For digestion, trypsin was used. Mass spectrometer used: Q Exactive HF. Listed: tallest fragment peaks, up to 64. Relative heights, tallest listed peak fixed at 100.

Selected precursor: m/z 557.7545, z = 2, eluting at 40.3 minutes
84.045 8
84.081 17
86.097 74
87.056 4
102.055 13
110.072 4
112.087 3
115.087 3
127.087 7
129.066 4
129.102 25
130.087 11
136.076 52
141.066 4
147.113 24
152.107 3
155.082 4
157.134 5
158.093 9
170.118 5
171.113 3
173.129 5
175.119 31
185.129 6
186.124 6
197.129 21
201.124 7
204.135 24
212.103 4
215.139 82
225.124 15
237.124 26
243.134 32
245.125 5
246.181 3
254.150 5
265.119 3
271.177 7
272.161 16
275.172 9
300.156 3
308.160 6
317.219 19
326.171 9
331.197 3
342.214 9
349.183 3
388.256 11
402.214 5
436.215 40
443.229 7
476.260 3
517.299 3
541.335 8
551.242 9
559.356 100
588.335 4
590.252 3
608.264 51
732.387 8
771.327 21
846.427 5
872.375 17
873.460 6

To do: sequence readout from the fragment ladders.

The precursor is at m/z 557.7545, its charge is 2+, and its neutral mass is 1113.494 Da.

In the y series, reading runs from the C-terminus and begins at water plus a proton (19.018):
y1 175.119: +156.101 = R
y3 349.183: +174.064 = a gap consistent with S + S
y4 436.215: +87.032 = S
y5 551.242: +115.027 = D
y6 608.264: +57.022 = G
y7 771.327: +163.063 = Y
y8 872.375: +101.048 = T
Beyond the last y ion, up to the whole peptide (MH+): 242.13 = a gap consistent with E + L/I, or K + N

These singly charged ions give only part of the sequence: [242.13 Da]TYGDS[174.064 Da]R.

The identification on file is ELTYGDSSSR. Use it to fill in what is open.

Gap 242.13 -> EL (242.127)
Gap 174.064 -> SS (174.064)
Total: 1113.494 Da calculated, 1113.494 Da from the precursor.

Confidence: 0.99
Assignments: 175.119 -> y1, 349.183 -> y3, 436.215 -> y4, 551.242 -> y5, 608.264 -> y6, 771.327 -> y7, 872.375 -> y8, 243.134 -> b2, 158.093 -> y1-17, 245.125 -> y2-17, 590.252 -> y6-18, 225.124 -> b2-18, 326.171 -> b3-18, 102.055 -> a1, 215.139 -> a2, 237.124 -> int TY-28, 265.119 -> int TY, 84.045 -> immonium E-18, 86.097 -> immonium L/I, 112.087 -> immonium R-17, 136.076 -> immonium Y